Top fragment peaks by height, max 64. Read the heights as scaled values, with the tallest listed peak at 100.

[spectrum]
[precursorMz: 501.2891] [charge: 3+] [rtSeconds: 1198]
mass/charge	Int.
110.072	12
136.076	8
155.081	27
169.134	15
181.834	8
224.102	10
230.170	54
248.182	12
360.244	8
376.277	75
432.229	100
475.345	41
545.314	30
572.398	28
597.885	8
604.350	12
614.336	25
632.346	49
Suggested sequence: (tmt)-SDLSPGSGPVK(tmt)
Assignment confidence: firm, 99%
Modifications: a TMT 6/10/11-plex tag on the N-terminus and a TMT 6/10/11-plex tag on K11
Formula: C60[13C]8H114N14[15N]2O21
Calculated monoisotopic mass: 1500.8554 Da
Mass error: -6.6 ppm
Backbone bonds with an ion: 6 of 10
Taxon: Danio rerio
Neutral mass: 1500.845 Da
Order not shown by the fragments: S1-D2, P5-G8
Identified fragments:
155.08,internal-PG
230.17,cleaved tag
376.28,y1
432.23,b2
475.35,y2
545.31,b3
572.40,y3
604.35,a4
614.34,b4-H2O
632.35,b4

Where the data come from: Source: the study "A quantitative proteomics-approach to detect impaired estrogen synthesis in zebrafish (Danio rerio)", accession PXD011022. Organism: Danio rerio. Sample conditions: material: liver; time: 21 days exposure. Protease for the digest: trypsin. Tandem mass spectra were obtained on Q Exactive.